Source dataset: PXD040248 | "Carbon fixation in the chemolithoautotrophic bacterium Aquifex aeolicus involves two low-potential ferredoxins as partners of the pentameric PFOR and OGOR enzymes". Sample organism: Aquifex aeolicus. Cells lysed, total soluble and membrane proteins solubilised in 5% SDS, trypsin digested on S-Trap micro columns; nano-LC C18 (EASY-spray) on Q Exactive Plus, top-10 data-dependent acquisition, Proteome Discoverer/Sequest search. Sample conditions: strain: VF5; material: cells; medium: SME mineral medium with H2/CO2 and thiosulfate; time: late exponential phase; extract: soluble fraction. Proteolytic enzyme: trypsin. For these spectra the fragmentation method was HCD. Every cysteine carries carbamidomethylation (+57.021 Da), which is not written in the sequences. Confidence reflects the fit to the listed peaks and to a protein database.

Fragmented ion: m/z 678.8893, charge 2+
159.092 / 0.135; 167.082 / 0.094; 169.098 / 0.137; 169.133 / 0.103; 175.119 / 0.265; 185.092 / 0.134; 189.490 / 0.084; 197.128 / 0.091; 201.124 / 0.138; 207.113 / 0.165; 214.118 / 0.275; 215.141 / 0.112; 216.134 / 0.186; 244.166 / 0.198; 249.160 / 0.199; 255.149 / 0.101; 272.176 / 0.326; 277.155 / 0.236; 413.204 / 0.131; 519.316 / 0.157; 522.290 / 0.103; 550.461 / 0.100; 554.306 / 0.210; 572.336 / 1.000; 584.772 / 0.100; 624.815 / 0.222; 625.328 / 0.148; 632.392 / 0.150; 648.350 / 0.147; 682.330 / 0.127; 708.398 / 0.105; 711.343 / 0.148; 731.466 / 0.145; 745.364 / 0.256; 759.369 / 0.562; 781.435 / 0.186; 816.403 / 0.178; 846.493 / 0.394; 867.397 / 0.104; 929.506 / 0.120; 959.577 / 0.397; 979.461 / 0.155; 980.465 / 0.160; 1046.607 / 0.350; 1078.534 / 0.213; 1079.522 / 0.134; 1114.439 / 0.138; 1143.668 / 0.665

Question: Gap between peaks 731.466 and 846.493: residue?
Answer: Peak-to-peak difference 115.027; matches aspartate (D), residue mass 115.027.

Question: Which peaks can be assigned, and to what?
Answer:
y5	519.32
y6 +I	632.39
y7 +V	731.47
y8 +D	846.49
y9 +L	959.58
y10 +S	1046.61
y11 +P	1143.67
y11++	572.34
b2 +VN	214.12
y2-NH3	201.12
internal PSLD	413.20

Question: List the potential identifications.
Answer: VNPSLDVITLSAK (high, 99%)

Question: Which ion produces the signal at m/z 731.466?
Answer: The peak at m/z 731.466 belongs to y7, i.e. the last 7 residues (VITLSAK), charge 1+.

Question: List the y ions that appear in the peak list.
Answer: y5, y6, y7, y8, y9, y10 and y11.